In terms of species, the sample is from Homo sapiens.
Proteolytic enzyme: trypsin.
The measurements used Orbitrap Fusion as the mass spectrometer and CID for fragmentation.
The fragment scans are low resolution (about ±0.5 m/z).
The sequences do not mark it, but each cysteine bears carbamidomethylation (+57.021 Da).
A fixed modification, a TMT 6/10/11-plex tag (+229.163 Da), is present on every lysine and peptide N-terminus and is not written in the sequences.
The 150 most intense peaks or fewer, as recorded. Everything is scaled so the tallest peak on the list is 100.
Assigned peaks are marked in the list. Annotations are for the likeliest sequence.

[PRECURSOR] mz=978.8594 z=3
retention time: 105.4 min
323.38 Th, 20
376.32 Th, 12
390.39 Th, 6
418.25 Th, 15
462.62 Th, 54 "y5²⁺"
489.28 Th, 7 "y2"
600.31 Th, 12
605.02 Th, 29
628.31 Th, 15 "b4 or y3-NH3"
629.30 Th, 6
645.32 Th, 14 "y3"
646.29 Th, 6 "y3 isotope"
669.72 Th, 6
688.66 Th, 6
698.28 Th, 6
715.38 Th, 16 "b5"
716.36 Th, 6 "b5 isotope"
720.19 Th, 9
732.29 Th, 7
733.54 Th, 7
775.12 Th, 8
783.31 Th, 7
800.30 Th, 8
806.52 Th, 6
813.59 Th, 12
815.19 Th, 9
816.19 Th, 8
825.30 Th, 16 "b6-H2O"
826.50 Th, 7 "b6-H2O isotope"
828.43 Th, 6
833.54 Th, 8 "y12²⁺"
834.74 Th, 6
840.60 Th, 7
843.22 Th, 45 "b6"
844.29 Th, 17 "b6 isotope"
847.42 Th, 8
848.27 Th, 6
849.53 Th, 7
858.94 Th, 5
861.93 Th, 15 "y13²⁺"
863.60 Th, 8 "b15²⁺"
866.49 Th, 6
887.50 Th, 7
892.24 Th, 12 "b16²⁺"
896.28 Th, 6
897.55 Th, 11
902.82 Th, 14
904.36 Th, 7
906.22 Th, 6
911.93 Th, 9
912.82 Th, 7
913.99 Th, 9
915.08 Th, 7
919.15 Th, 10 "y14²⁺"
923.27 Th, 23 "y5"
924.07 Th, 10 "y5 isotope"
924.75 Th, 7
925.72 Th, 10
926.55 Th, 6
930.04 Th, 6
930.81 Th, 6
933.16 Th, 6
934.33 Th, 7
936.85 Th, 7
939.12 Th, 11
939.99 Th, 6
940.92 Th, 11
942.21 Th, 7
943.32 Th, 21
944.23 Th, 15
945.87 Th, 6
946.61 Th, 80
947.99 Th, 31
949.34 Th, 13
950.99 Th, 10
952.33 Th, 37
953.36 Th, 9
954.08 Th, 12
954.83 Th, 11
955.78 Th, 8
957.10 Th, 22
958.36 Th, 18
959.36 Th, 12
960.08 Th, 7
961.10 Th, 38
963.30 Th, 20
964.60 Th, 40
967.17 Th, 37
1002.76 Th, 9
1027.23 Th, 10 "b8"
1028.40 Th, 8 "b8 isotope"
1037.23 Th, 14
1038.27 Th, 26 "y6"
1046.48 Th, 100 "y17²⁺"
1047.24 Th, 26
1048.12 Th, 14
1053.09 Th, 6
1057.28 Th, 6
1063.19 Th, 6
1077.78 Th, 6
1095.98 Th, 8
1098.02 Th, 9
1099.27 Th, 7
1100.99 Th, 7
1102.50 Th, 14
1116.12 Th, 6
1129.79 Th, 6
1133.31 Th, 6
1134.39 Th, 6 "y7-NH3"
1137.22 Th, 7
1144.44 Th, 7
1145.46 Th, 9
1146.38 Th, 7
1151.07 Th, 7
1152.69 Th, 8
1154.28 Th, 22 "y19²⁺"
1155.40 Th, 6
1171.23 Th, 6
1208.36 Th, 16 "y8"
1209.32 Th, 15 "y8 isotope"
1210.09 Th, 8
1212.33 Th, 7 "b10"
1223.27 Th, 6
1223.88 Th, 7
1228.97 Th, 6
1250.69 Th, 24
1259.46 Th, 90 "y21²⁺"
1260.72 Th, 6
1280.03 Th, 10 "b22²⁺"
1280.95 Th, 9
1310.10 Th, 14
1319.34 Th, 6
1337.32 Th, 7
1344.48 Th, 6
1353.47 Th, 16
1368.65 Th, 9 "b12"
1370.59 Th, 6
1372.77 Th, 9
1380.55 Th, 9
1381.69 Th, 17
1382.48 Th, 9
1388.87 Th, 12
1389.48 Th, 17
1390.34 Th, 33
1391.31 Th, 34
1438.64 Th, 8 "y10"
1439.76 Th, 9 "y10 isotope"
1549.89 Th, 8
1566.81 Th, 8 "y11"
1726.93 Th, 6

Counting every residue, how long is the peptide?
Length: 23 residues.

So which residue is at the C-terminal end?
K (lysine).

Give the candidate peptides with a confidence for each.
1. STPLSQPSANGVQTEGLDYDRLK | 0.99

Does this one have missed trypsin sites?
1 in total, after R21.

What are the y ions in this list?
y2, y3, y5, y6, y8, y10, y11, y12, y13, y14, y17, y19 and y21.

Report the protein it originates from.
Protein enabled homolog (ENAH, Q8N8S7), residues 537 to 559.

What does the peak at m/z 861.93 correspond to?
Ion: y13²⁺. m/z: 861.93. Corresponds to the last 13 residues (GVQTEGLDYDRLK), charge 2+.